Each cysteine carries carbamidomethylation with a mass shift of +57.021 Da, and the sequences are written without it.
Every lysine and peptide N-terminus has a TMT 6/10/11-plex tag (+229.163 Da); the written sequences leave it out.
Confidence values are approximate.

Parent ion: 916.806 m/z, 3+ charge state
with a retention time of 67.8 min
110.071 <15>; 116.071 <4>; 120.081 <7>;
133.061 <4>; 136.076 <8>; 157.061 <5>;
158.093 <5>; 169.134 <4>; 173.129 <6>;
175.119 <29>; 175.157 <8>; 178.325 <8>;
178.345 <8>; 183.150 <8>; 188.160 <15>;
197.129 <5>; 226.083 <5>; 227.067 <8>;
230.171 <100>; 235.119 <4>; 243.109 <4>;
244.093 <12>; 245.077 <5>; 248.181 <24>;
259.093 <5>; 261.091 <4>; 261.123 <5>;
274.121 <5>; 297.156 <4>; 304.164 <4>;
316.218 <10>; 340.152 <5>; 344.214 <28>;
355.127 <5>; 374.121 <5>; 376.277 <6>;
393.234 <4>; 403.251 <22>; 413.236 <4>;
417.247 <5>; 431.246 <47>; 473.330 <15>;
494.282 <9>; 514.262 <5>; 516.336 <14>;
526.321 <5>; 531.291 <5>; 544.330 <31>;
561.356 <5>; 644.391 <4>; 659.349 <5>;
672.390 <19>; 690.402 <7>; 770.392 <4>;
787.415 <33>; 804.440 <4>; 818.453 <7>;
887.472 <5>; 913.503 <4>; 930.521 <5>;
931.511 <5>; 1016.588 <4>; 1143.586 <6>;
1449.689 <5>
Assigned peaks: 158.093 -> y(1)-NH3, 175.119 -> y(1), 227.067 -> int DE-H2O, 230.171 -> whole tag, 243.109 -> int QN, 244.093 -> int QD, 245.077 -> int DE, 259.093 -> int EE, 261.091 -> int EM, 304.164 -> y(2), 316.218 -> a(1), 344.214 -> b(1), 374.121 -> int DEE, 403.251 -> a(2), 413.236 -> b(2)-H2O, 417.247 -> y(3), 431.246 -> b(2), 514.262 -> y(4)-NH3, 516.336 -> a(3), 526.321 -> b(3)-H2O, 531.291 -> y(4), 544.330 -> b(3), 644.391 -> a(4), 659.349 -> y(5), 672.390 -> b(4), 770.392 -> b(5)-NH3, 787.415 -> b(5), 1143.586 -> b(8)
Peptide call: NSLQDQLDEEMEAKQNLER, firm
Elemental formula: C108[13C]8H192N30[15N]2O42S
Calculated monoisotopic mass: 2747.3802 Da
Explained intensity: 63%
Bonds covered: 11 of 18
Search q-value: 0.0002
Neutral mass: 2747.396 Da

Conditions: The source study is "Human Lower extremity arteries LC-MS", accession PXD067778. Species: Homo sapiens. Experimental condition: material: lower extremity artery. The protease here was trypsin. Fragmentation was carried out by HCD, with TripleTOF 5600 as the instrument.